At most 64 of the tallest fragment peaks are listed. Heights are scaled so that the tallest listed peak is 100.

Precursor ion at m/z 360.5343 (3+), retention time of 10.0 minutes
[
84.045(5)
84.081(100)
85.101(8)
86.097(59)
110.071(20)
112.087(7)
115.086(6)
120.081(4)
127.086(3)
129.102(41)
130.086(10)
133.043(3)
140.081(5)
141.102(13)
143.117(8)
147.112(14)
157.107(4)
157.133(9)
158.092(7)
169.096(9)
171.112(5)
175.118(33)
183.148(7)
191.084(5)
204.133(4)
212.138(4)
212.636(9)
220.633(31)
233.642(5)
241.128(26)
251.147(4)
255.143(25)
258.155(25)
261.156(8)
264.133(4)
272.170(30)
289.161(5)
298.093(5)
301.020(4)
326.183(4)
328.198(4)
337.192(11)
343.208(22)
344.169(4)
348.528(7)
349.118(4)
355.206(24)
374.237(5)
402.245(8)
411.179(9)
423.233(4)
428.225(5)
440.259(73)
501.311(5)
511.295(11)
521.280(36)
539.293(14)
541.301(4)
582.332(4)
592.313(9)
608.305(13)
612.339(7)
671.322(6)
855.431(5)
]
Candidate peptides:
#1 TRPPSTPAPR | confident
Modifications: none
Molecular formula: C46H78N16O14
Theoretical neutral mass: 1078.5883 Da
Share of listed intensity explained: 47%
Cleavages seen: 7 of 9
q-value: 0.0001
Protein match: Transcriptional regulatory protein DevR (DosR) (devR, A0A0K2G7Q0)
Residues: 143-152
Taxon: Nitrospira moscoviensis
Residues whose order the peaks leave open: T1-R2, P4-S5
Fragment matches:
imm R-NH3	112.087
internal-PA-CO	141.102
y1-H2O	157.107
y1-NH3	158.092
internal-PA	169.096
y1	175.118
y4 2+	220.633
b2-NH3	241.128
y2-NH3	255.143
b2	258.155
y2	272.170
y3-NH3	326.183
b3-H2O	337.192
y3	343.208
b3	355.206
y4-NH3	423.233
y4	440.259
a5	511.295
b5-H2O	521.280
b5	539.293
y5	541.301

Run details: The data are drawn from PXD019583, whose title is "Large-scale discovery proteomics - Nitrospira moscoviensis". This sample is of Nitrospira moscoviensis origin. Proteolysis was carried out with trypsin. The data come from Q Exactive.